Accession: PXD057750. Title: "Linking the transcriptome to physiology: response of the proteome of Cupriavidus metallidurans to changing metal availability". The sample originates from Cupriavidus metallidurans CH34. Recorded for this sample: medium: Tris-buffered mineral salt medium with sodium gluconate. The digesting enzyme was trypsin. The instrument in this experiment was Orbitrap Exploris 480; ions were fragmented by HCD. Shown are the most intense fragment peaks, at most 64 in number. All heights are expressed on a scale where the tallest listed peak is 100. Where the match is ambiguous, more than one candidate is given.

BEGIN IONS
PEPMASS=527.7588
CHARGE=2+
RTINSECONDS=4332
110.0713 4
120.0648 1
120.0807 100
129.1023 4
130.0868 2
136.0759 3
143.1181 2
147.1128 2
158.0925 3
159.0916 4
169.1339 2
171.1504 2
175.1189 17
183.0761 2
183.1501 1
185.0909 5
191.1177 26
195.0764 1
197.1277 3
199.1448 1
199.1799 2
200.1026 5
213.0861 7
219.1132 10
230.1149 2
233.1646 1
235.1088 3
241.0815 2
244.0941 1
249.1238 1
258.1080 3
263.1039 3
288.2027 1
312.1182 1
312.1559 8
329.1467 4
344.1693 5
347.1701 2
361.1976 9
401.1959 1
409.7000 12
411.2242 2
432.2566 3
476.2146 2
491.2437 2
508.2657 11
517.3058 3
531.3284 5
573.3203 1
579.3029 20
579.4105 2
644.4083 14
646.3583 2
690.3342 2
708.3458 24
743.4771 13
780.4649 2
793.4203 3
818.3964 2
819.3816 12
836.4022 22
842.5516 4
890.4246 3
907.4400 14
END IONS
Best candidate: FAQEAFWR
How sure: near certain, 99%
Molecular formula: C51H67N13O12; Theoretical neutral mass: 1053.5032 Da; Mass error: -0.2 ppm; Explained intensity: 71%; Bond coverage: 7 of 7; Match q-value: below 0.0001; From protein: 5-methyltetrahydropteroyltriglutamate--homocysteine methyltransferase (metE, Q1LEK0); Location: 20-27; Species: Cupriavidus metallidurans; Residues the ladder does not order: none
Assignments:
175.1189  y1 +R
361.1976  y2 +W
508.2657  y3 +F
579.3029  y4 +A
708.3458  y5 +E
836.4022  y6 +Q
907.4400  y7 +A
219.1132  b2 +FA
347.1701  b3 +Q
476.2146  b4 +E
158.0925  y1-NH3
344.1693  y2-NH3
491.2437  y3-NH3
690.3342  y5-H2O
818.3964  y6-H2O
819.3816  y6-NH3
409.7000  y6-H2O²⁺
191.1177  a2
200.1026  int(AQ)
230.1149  int(QE-CO)
258.1080  int(QE)
329.1467  int(AQE)
120.0807  F immonium
159.0916  W immonium
Likely interfering peptide: DPVVIVSAVR (2+, m/z 527.82): b2 213.0861, b3 312.1559, b4 411.2242, y4 432.2566, y6 644.4083, y7 743.4771